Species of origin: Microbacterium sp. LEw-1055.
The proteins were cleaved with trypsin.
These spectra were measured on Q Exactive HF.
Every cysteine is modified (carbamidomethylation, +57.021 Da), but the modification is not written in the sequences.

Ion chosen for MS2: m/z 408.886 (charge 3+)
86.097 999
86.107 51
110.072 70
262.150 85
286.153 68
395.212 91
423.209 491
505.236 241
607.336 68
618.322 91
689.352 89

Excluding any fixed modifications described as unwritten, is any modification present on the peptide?
No, none to report.

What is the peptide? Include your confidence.
REHLAINESR, probability 0.99

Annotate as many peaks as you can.
262.15 (y2+), 505.24 (y4+), 618.32 (y5+), 689.35 (y6+), 286.15 (b2+), 423.21 (b3+), 607.34 (b5+), 395.21 (a3+), 86.10 (immonium L/I), 110.07 (immonium H)

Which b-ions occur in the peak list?
b2, b3 and b5.

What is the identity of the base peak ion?
m/z 86.097 is immonium L/I: the immonium ion of leucine or isoleucine.

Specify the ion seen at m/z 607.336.
At m/z 607.336: b5+, corresponding to the first 5 residues (REHLA), charge 1+.

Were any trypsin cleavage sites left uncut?
n = 1; after R1.